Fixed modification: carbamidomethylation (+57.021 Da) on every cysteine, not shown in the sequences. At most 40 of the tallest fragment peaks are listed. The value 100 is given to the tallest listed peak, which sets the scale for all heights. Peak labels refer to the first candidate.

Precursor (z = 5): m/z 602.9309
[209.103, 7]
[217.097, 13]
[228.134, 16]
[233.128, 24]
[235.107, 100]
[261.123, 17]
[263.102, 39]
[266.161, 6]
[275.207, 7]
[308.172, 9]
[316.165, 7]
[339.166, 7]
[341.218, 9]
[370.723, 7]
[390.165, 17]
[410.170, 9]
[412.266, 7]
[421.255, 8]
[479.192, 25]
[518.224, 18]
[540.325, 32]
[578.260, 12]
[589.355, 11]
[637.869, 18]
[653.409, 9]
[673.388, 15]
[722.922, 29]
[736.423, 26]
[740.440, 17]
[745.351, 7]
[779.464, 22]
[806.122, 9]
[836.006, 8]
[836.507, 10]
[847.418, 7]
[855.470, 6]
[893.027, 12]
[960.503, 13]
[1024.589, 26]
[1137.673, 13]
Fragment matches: [(275.207, "y2"), (412.266, "y3"), (540.325, "y5"), (653.409, "y6"), (740.440, "y7"), (370.723, "y7^2+"), (1024.589, "y11"), (1137.673, "y12"), (637.869, "y13^2+"), (673.388, "y14^2+"), (722.922, "y15^2+"), (779.464, "y16^2+"), (836.006, "y17^2+"), (893.027, "y18^2+"), (263.102, "b2"), (410.170, "b3"), (479.192, "b4-H2O"), (578.260, "b5-H2O"), (235.107, "a2"), (209.103, "internal AH"), (228.134, "internal LN"), (233.128, "internal PY-CO"), (261.123, "internal PY"), (266.161, "internal HK"), (308.172, "internal VAH"), (341.218, "internal LNL"), (390.165, "internal PYE"), (421.255, "internal IVAH"), (518.224, "internal PYEQ"), (745.351, "internal PYEQLN"), (836.507, "y17^2+ isotope")]
Assignment: DFFSVPYEQLNLIVAHLGGGISIGAHKK
Confidence: 99%
Mods: none | Formula: C140H216N36O38 | Precursor error: +3.5 ppm | Explained intensity: 85% | Bonds covered: 15 of 27 | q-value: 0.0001 | Source protein: Probable butyrate kinase (buk, B5Y8N2) | Residues: 169-196 | Species: Coprothermobacter proteolyticus
Probably co-isolated: VDFIKEDLIFSLLEK (3+, m/z 603.67): y5 589.355, y6 736.423, b7 847.418, b8 960.503

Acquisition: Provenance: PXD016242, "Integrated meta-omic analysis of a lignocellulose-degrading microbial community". Conditions of this sample: organism: SEM1b microbial consortium (Ruminiclostridium thermocellum, Coprothermobacter proteolyticus, Methanothermobacter thermautotrophicus and others); material: cells from culture; medium: spruce cellulose medium; time: 13 h. The protease used was trypsin. Tandem mass spectra were obtained on Q Exactive by means of HCD fragmentation.